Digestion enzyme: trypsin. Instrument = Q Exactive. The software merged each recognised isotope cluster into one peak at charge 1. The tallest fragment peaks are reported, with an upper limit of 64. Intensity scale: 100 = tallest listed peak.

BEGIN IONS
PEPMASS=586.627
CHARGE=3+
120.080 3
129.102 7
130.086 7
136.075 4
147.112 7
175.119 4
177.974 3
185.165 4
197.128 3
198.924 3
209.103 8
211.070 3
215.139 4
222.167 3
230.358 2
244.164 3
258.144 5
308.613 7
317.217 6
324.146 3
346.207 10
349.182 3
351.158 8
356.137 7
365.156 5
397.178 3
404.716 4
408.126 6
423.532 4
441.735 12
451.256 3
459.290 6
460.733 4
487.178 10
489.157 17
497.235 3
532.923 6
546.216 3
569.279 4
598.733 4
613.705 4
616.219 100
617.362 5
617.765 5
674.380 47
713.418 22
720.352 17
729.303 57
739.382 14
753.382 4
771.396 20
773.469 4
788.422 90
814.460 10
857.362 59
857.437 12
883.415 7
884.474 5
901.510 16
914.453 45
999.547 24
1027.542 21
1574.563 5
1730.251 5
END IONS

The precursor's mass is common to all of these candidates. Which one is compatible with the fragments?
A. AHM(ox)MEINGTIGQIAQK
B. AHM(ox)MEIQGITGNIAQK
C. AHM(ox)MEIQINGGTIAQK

C - AHM(ox)MEIQINGGTIAQK. The matched b and y ions number 10 for A, 13 for B and 16 for C.

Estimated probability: 0.95
Interpreted peaks:
147.11  y1
346.21  y3
459.29  y4
617.36  y6
674.38  y7
788.42  y8
901.51  y9
451.26  y9++
209.10  b2
356.14  b3
487.18  b4
616.22  b5
308.61  b5++
729.30  b6
365.16  b6++
857.36  b7
129.10  y1-H2O
130.09  y1-NH3
258.14  y2-NH3
771.40  y8-NH3
884.47  y9-NH3
197.13  internal TI-H2O
215.14  internal TI
408.13  internal M(ox)ME